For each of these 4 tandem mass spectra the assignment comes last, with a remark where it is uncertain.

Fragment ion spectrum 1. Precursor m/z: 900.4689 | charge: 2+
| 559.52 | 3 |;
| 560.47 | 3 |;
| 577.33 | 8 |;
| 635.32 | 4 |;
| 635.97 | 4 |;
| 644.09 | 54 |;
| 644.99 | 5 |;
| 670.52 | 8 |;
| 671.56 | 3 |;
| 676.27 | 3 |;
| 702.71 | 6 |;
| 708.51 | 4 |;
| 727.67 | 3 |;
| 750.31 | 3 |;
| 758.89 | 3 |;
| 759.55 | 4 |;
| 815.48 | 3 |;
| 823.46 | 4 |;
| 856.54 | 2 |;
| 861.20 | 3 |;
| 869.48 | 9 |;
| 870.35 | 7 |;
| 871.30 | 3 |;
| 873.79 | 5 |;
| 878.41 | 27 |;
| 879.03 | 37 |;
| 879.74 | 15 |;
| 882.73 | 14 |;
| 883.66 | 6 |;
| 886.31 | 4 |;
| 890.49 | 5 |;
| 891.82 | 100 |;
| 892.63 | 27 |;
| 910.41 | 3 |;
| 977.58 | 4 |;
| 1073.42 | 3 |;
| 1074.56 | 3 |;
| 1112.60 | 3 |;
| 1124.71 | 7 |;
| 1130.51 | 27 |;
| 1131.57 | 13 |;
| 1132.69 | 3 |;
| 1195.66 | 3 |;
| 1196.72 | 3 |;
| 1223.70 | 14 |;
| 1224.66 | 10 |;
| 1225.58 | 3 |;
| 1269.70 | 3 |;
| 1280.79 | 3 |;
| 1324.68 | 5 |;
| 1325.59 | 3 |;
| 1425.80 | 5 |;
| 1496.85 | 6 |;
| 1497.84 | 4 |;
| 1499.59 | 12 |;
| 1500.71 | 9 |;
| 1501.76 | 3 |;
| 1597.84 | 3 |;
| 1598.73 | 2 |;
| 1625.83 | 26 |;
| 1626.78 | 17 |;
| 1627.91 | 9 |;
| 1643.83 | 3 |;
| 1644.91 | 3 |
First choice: (+57.02)-ILTERGYSFVTTAER
Confidence: fairly high, 85%
Molecular formula: C79H126N22O26; Residues the ladder does not order: G6-Y7
Ions assigned:
| 559.52 | 3 | = ?;
| 560.47 | 3 | = ?;
| 577.33 | 8 | = y5;
| 635.32 | 4 | = ?;
| 635.97 | 4 | = ?;
| 644.09 | 54 | = y11^2;
| 644.99 | 5 | = ?;
| 670.52 | 8 | = b5;
| 671.56 | 3 | = b5 isotope;
| 676.27 | 3 | = y6;
| 702.71 | 6 | = ?;
| 708.51 | 4 | = y12^2;
| 727.67 | 3 | = ?;
| 750.31 | 3 | = ?;
| 758.89 | 3 | = y13^2;
| 759.55 | 4 | = ?;
| 815.48 | 3 | = y14^2;
| 823.46 | 4 | = y7;
| 856.54 | 2 | = ?;
| 861.20 | 3 | = ?;
| 869.48 | 9 | = ?;
| 870.35 | 7 | = ?;
| 871.30 | 3 | = ?;
| 873.79 | 5 | = ?;
| 878.41 | 27 | = ?;
| 879.03 | 37 | = ?;
| 879.74 | 15 | = ?;
| 882.73 | 14 | = ?;
| 883.66 | 6 | = ?;
| 886.31 | 4 | = ?;
| 890.49 | 5 | = b7;
| 891.82 | 100 | = precursor-H2O^2;
| 892.63 | 27 | = ?;
| 910.41 | 3 | = y8;
| 977.58 | 4 | = b8;
| 1073.42 | 3 | = ?;
| 1074.56 | 3 | = ?;
| 1112.60 | 3 | = y10-H2O;
| 1124.71 | 7 | = b9;
| 1130.51 | 27 | = y10;
| 1131.57 | 13 | = y10 isotope;
| 1132.69 | 3 | = ?;
| 1195.66 | 3 | = a10;
| 1196.72 | 3 | = ?;
| 1223.70 | 14 | = b10;
| 1224.66 | 10 | = b10 isotope;
| 1225.58 | 3 | = ?;
| 1269.70 | 3 | = y11-NH3;
| 1280.79 | 3 | = ?;
| 1324.68 | 5 | = b11;
| 1325.59 | 3 | = b11 isotope;
| 1425.80 | 5 | = b12;
| 1496.85 | 6 | = b13;
| 1497.84 | 4 | = b13 isotope;
| 1499.59 | 12 | = ?;
| 1500.71 | 9 | = ?;
| 1501.76 | 3 | = ?;
| 1597.84 | 3 | = a14;
| 1598.73 | 2 | = ?;
| 1625.83 | 26 | = b14;
| 1626.78 | 17 | = b14 isotope;
| 1627.91 | 9 | = ?;
| 1643.83 | 3 | = ?;
| 1644.91 | 3 | = ?

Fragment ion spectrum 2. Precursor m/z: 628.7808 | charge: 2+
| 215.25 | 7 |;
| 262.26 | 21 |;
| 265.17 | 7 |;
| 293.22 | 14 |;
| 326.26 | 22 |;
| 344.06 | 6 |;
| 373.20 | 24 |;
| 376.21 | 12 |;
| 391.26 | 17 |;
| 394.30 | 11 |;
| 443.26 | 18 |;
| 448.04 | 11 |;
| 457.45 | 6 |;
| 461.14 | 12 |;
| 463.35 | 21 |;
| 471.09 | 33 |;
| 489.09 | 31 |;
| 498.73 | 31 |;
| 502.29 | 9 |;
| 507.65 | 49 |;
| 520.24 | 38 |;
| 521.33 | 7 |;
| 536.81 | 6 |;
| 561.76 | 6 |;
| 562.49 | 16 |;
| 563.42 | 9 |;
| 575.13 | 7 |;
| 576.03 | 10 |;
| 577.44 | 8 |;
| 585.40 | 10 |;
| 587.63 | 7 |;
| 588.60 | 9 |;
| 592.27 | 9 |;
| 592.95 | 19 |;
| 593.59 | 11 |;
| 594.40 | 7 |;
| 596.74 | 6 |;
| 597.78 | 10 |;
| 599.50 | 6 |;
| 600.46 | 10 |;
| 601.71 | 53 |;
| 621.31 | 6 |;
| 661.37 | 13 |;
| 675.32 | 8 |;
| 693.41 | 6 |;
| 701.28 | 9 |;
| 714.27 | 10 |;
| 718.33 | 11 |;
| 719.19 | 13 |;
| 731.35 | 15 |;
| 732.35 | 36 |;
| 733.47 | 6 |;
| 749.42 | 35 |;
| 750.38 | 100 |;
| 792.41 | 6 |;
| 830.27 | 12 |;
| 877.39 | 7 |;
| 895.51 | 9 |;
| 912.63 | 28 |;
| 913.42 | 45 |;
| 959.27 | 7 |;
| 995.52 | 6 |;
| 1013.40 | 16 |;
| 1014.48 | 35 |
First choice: ELTYQ(+0.98)TEEDK
Confidence: fairly high, 90%
Molecular formula: C53H81N11O24; Residues the ladder does not order: E1-L2, D9-K10
Ions assigned:
| 215.25 | 7 | = a2;
| 262.26 | 21 | = y2;
| 265.17 | 7 | = ?;
| 293.22 | 14 | = ?;
| 326.26 | 22 | = b3-H2O;
| 344.06 | 6 | = ?;
| 373.20 | 24 | = y3-H2O;
| 376.21 | 12 | = ?;
| 391.26 | 17 | = y3;
| 394.30 | 11 | = ?;
| 443.26 | 18 | = ?;
| 448.04 | 11 | = ?;
| 457.45 | 6 | = y7^2;
| 461.14 | 12 | = ?;
| 463.35 | 21 | = ?;
| 471.09 | 33 | = ?;
| 489.09 | 31 | = ?;
| 498.73 | 31 | = ?;
| 502.29 | 9 | = y4-H2O;
| 507.65 | 49 | = y8^2;
| 520.24 | 38 | = y4;
| 521.33 | 7 | = y4 isotope;
| 536.81 | 6 | = ?;
| 561.76 | 6 | = ?;
| 562.49 | 16 | = ?;
| 563.42 | 9 | = ?;
| 575.13 | 7 | = ?;
| 576.03 | 10 | = ?;
| 577.44 | 8 | = ?;
| 585.40 | 10 | = ?;
| 587.63 | 7 | = ?;
| 588.60 | 9 | = ?;
| 592.27 | 9 | = ?;
| 592.95 | 19 | = ?;
| 593.59 | 11 | = ?;
| 594.40 | 7 | = ?;
| 596.74 | 6 | = ?;
| 597.78 | 10 | = ?;
| 599.50 | 6 | = ?;
| 600.46 | 10 | = ?;
| 601.71 | 53 | = ?;
| 621.31 | 6 | = y5;
| 661.37 | 13 | = ?;
| 675.32 | 8 | = ?;
| 693.41 | 6 | = ?;
| 701.28 | 9 | = ?;
| 714.27 | 10 | = ?;
| 718.33 | 11 | = ?;
| 719.19 | 13 | = ?;
| 731.35 | 15 | = ?;
| 732.35 | 36 | = ?;
| 733.47 | 6 | = ?;
| 749.42 | 35 | = ?;
| 750.38 | 100 | = y6;
| 792.41 | 6 | = ?;
| 830.27 | 12 | = ?;
| 877.39 | 7 | = ?;
| 895.51 | 9 | = ?;
| 912.63 | 28 | = ?;
| 913.42 | 45 | = y7;
| 959.27 | 7 | = ?;
| 995.52 | 6 | = b8;
| 1013.40 | 16 | = ?;
| 1014.48 | 35 | = y8

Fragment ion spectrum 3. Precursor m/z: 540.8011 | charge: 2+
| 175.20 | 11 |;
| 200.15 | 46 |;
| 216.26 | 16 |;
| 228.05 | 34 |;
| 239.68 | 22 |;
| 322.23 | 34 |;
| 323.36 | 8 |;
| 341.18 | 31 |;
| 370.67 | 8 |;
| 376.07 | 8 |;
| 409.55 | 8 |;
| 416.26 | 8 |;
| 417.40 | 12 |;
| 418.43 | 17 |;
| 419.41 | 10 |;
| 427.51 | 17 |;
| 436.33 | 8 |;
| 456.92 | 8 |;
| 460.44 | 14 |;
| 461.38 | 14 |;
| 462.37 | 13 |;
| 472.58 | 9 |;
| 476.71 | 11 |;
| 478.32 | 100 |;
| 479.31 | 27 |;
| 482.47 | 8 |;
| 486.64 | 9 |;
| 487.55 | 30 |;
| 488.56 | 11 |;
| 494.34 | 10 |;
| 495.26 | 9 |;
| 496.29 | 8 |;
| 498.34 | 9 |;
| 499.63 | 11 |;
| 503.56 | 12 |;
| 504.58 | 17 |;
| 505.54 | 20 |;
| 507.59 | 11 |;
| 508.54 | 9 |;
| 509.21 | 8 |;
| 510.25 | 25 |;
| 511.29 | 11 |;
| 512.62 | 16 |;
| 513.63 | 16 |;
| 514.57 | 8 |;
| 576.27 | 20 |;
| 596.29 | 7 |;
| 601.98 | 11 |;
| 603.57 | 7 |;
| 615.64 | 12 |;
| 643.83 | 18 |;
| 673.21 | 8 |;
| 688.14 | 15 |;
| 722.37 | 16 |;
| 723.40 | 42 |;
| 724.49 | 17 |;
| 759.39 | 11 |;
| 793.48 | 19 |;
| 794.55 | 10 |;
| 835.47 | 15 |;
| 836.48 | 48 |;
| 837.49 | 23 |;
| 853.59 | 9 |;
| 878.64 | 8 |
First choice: (+57.02)-AVIFDRFR
Confidence: medium, 70%
Ions assigned:
| 175.20 | 11 | = y1;
| 200.15 | 46 | = a2;
| 216.26 | 16 | = ?;
| 228.05 | 34 | = b2;
| 239.68 | 22 | = ?;
| 322.23 | 34 | = y2;
| 323.36 | 8 | = ?;
| 341.18 | 31 | = b3;
| 370.67 | 8 | = y5^2;
| 376.07 | 8 | = ?;
| 409.55 | 8 | = ?;
| 416.26 | 8 | = ?;
| 417.40 | 12 | = ?;
| 418.43 | 17 | = ?;
| 419.41 | 10 | = ?;
| 427.51 | 17 | = y6^2;
| 436.33 | 8 | = ?;
| 456.92 | 8 | = ?;
| 460.44 | 14 | = ?;
| 461.38 | 14 | = ?;
| 462.37 | 13 | = ?;
| 472.58 | 9 | = ?;
| 476.71 | 11 | = ?;
| 478.32 | 100 | = y3;
| 479.31 | 27 | = y3 isotope;
| 482.47 | 8 | = ?;
| 486.64 | 9 | = ?;
| 487.55 | 30 | = ?;
| 488.56 | 11 | = ?;
| 494.34 | 10 | = ?;
| 495.26 | 9 | = ?;
| 496.29 | 8 | = ?;
| 498.34 | 9 | = ?;
| 499.63 | 11 | = ?;
| 503.56 | 12 | = ?;
| 504.58 | 17 | = ?;
| 505.54 | 20 | = ?;
| 507.59 | 11 | = ?;
| 508.54 | 9 | = ?;
| 509.21 | 8 | = ?;
| 510.25 | 25 | = ?;
| 511.29 | 11 | = ?;
| 512.62 | 16 | = ?;
| 513.63 | 16 | = ?;
| 514.57 | 8 | = ?;
| 576.27 | 20 | = y4-NH3;
| 596.29 | 7 | = ?;
| 601.98 | 11 | = ?;
| 603.57 | 7 | = ?;
| 615.64 | 12 | = ?;
| 643.83 | 18 | = ?;
| 673.21 | 8 | = ?;
| 688.14 | 15 | = ?;
| 722.37 | 16 | = y5-H2O;
| 723.40 | 42 | = ?;
| 724.49 | 17 | = ?;
| 759.39 | 11 | = b6;
| 793.48 | 19 | = ?;
| 794.55 | 10 | = ?;
| 835.47 | 15 | = y6-H2O;
| 836.48 | 48 | = ?;
| 837.49 | 23 | = ?;
| 853.59 | 9 | = y6;
| 878.64 | 8 | = ?

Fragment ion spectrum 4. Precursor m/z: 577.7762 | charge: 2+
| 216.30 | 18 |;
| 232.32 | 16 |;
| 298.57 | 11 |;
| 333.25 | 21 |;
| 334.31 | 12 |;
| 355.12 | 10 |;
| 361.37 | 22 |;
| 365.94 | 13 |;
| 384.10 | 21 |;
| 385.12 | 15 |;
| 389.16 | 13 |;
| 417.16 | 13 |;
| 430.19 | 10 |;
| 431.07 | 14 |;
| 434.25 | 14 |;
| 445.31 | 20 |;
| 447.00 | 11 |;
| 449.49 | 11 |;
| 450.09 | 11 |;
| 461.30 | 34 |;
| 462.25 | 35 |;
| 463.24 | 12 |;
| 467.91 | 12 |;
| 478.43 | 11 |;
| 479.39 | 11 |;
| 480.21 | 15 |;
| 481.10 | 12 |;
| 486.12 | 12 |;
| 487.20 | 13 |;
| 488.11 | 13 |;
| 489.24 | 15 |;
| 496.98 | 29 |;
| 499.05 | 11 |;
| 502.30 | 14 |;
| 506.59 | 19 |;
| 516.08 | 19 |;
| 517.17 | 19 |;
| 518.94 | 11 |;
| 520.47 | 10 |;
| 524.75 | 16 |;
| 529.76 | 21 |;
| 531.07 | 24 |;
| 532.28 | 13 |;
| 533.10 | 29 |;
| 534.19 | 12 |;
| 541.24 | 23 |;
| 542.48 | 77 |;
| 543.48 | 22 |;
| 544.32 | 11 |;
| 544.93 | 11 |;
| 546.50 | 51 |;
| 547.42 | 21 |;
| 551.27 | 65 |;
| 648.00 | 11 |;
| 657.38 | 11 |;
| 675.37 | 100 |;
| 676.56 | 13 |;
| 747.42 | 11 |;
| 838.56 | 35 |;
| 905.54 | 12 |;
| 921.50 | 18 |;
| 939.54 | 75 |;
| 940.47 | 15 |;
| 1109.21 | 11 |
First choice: (+57.02)-SATYVNTEGR
Confidence: low, 45%
Ions assigned:
| 216.30 | 18 | = b2;
| 232.32 | 16 | = y2;
| 298.57 | 11 | = ?;
| 333.25 | 21 | = ?;
| 334.31 | 12 | = ?;
| 355.12 | 10 | = ?;
| 361.37 | 22 | = y3;
| 365.94 | 13 | = ?;
| 384.10 | 21 | = ?;
| 385.12 | 15 | = ?;
| 389.16 | 13 | = ?;
| 417.16 | 13 | = ?;
| 430.19 | 10 | = ?;
| 431.07 | 14 | = ?;
| 434.25 | 14 | = ?;
| 445.31 | 20 | = y4-NH3;
| 447.00 | 11 | = ?;
| 449.49 | 11 | = ?;
| 450.09 | 11 | = ?;
| 461.30 | 34 | = ?;
| 462.25 | 35 | = y4;
| 463.24 | 12 | = y4 isotope;
| 467.91 | 12 | = ?;
| 478.43 | 11 | = ?;
| 479.39 | 11 | = ?;
| 480.21 | 15 | = b4;
| 481.10 | 12 | = ?;
| 486.12 | 12 | = ?;
| 487.20 | 13 | = ?;
| 488.11 | 13 | = ?;
| 489.24 | 15 | = ?;
| 496.98 | 29 | = ?;
| 499.05 | 11 | = ?;
| 502.30 | 14 | = ?;
| 506.59 | 19 | = ?;
| 516.08 | 19 | = ?;
| 517.17 | 19 | = ?;
| 518.94 | 11 | = ?;
| 520.47 | 10 | = ?;
| 524.75 | 16 | = ?;
| 529.76 | 21 | = ?;
| 531.07 | 24 | = ?;
| 532.28 | 13 | = ?;
| 533.10 | 29 | = ?;
| 534.19 | 12 | = ?;
| 541.24 | 23 | = ?;
| 542.48 | 77 | = ?;
| 543.48 | 22 | = ?;
| 544.32 | 11 | = ?;
| 544.93 | 11 | = ?;
| 546.50 | 51 | = ?;
| 547.42 | 21 | = ?;
| 551.27 | 65 | = ?;
| 648.00 | 11 | = ?;
| 657.38 | 11 | = ?;
| 675.37 | 100 | = y6;
| 676.56 | 13 | = y6 isotope;
| 747.42 | 11 | = ?;
| 838.56 | 35 | = y7;
| 905.54 | 12 | = b8-H2O;
| 921.50 | 18 | = y8-H2O;
| 939.54 | 75 | = y8;
| 940.47 | 15 | = y8 isotope;
| 1109.21 | 11 | = ?

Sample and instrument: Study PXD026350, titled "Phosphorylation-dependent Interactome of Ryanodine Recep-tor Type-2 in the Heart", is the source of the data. The biological source of the sample is Mus musculus. Sample details: material: heart ventricle lysate; treatment: no antibody (beads only). Cleaved with trypsin. Instrument and fragmentation method: LTQ Orbitrap Discovery, CID. Fragments were measured at unit resolution, so match them within 0.5 m/z.